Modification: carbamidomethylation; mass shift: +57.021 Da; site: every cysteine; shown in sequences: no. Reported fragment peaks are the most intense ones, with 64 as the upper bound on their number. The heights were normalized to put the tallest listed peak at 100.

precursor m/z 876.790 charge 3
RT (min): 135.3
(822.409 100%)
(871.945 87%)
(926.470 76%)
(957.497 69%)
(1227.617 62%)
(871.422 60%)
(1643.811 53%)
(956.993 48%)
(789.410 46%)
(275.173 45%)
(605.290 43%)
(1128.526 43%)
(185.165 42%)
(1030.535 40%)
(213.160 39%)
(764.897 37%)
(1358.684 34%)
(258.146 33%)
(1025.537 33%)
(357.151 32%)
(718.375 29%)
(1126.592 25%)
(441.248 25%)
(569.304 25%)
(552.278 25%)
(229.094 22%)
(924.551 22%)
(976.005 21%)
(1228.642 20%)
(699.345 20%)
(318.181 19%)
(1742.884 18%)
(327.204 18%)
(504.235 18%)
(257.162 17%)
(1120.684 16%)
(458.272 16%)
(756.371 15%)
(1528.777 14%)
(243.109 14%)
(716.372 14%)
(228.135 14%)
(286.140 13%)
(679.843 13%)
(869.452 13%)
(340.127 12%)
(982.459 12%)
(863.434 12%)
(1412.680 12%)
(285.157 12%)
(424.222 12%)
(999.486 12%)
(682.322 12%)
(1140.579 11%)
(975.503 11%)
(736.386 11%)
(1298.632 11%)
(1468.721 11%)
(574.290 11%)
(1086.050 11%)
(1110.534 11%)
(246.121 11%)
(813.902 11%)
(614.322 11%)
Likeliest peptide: VLNNQFGIVN[Deamidated]GLMTTVHAITNDQK [99%]
Explained intensity: 77%
Cleavages seen: 19 of 23
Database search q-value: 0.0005
Observed mass: 2627.348 Da
Residues the ladder does not order: V1-L2, G7-I8, N21-D22, Q23-K24
Ion assignments:
275.173 y2
504.235 y4
605.290 y5
718.375 y6
789.410 y7
926.470 y8
1025.537 y9
1126.592 y10
614.322 y11 2+
1358.684 y12
679.843 y12 2+
736.386 y13 2+
1528.777 y14
764.897 y14 2+
1643.811 y15
822.409 y15 2+
1742.884 y16
871.945 y16 2+
956.993 y18 2+
1030.535 y19 2+
213.160 b2
327.204 b3
441.248 b4
569.304 b5
716.372 b6
257.162 y2-H2O
258.146 y2-NH3
813.902 y15-NH3 2+
863.434 y16-NH3 2+
1086.050 y20-NH3 2+
424.222 b4-NH3
552.278 b5-NH3
699.345 b6-NH3
756.371 b7-NH3
869.452 b8-NH3
1140.579 b11-NH3
185.165 a2
228.135 internal LN
229.094 internal NN
243.109 internal NQ
286.140 internal N[Deamidated]GL
318.181 internal FGI
357.151 internal NNQ
957.497 y18 2+ iso1

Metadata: Species: Staphylococcus aureus. Experimental condition: material: cytoplasmic proteins; method: label-free nanoLC-MS/MS. Proteins were cut into peptides with trypsin.